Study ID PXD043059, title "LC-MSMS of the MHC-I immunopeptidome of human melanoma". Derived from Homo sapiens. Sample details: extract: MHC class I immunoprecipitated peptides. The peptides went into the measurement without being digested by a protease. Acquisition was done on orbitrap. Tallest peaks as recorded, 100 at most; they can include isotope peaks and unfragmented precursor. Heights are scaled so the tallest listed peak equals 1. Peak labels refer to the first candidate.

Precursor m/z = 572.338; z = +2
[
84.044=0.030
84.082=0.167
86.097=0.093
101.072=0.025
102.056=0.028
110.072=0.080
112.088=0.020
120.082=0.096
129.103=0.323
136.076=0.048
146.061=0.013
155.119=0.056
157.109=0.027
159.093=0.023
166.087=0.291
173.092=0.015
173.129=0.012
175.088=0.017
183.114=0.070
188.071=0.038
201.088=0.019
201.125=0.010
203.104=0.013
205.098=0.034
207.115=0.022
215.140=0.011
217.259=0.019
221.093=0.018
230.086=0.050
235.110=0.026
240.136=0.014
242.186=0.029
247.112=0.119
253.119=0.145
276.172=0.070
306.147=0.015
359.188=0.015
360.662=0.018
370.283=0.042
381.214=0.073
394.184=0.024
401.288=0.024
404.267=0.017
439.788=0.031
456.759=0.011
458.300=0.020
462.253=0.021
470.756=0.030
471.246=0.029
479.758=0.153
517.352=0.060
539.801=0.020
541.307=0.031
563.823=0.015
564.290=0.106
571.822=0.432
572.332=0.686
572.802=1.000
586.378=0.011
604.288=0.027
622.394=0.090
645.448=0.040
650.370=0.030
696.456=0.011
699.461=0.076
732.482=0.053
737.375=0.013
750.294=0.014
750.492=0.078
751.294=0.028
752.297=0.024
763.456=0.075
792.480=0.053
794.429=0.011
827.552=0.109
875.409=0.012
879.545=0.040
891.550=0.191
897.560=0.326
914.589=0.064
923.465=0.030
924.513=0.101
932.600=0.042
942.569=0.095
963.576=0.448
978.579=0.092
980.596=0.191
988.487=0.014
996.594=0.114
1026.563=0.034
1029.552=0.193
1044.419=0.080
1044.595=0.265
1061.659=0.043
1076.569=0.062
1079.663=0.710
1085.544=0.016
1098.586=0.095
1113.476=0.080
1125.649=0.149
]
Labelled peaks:
- y1, 166.087
- y2, 253.119
- y3, 381.214
- y5, 622.394
- y6, 750.492
- y7, 897.560
- y8, 1044.595
- b2, 247.112
- b3, 394.184
- b5, 650.370
- b6, 763.456
- b7, 891.550
- b8, 978.579
- y2-H2O, 235.110
- y6-H2O, 732.482
- y7-H2O, 879.545
- y8-CH4SO, 980.596
- b2-CH4SO, 183.114
- b6-CH4SO, 699.461
- b7-CH4SO, 827.552
- b8-CH4SO, 914.589
- parent-NH3^2, 563.823
- parent^2, 572.332
- int(KKI), 370.283
- int(FKK), 404.267
- int(FKKI), 517.352
- K-NH3 immonium, 84.082
- L/I immonium, 86.097
- F immonium, 120.082
Possible peptides:
#1 VM(+15.99)FKKIKSF (prob. 90%)
Modified residues: oxidation on M2; Elemental formula: C55H90N12O12S; Theoretical neutral mass: 1142.6522 Da; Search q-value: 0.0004; Protein: Thioredoxin-interacting protein (TXNIP, Q9H3M7); Residues: 2-10; Observed mass: 1142.661 Da; Stretches of unproven order: none